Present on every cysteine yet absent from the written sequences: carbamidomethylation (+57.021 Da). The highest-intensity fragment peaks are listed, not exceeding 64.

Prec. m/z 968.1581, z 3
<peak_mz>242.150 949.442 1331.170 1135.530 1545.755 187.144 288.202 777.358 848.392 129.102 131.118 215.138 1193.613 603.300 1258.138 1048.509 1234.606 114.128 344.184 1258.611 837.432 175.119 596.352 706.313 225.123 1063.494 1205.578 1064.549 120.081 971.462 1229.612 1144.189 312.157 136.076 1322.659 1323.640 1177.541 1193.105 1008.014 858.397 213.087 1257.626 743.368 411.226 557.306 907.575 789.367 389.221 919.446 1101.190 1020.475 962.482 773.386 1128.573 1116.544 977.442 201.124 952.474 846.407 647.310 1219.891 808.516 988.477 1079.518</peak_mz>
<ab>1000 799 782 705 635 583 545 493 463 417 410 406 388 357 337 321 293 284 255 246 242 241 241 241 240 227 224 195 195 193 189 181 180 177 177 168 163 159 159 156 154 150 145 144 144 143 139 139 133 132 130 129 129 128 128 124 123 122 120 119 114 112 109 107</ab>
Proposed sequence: LQFEEQLNNIKPDVVSVTAACEELR, probability 0.99
Chemical formula: C125H204N34O43S
Calculated monoisotopic mass: 2901.4542 Da
Explained intensity: 61%
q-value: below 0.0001
Order not fixed by the main ion series: L1-Q2, P12-V14, C21-E23
Ions assigned:
120.081,imm. F
175.119,y1+
201.124,internal VT
213.087,internal PD
225.123,b2-NH3+
242.150,b2+
288.202,y2+
312.157,internal PDV
389.221,b3+
411.226,internal PDVV
647.310,b5+
706.313,y5+
773.386,y14++
777.358,y6+
837.432,y15++
848.392,y7+
949.442,y8+
962.482,prec-NH3+++
1008.014,y18++
1048.509,y9+
1064.549,y19++
1116.544,b9+
1128.573,y20++
1135.530,y10+
1193.105,y21++
1193.613,y21++ M+1
1229.612,b10+
1234.606,y11+
1257.626,y22++
1258.138,y22++ M+1
1322.659,y23-NH3++
1331.170,y23++
1545.755,y14+
Probably mixed in: TLEVEIEQGVRDEM[+15.9949]EYPFIGEGEPHIDGEPGDLR (4+, m/z 968.71): b2+ 215.138, b3+ 344.184, y5+ 557.306, y7+ 743.368, y8+ 858.397

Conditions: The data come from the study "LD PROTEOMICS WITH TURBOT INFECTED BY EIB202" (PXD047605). The sample derives from Scophthalmus maximus. The sample: material: liver lipid droplets; time: 48 hours post-injection; treatment: PBS injection (control). enzyme=trypsin. Tandem mass spectra were obtained on Q Exactive HF by means of HCD fragmentation.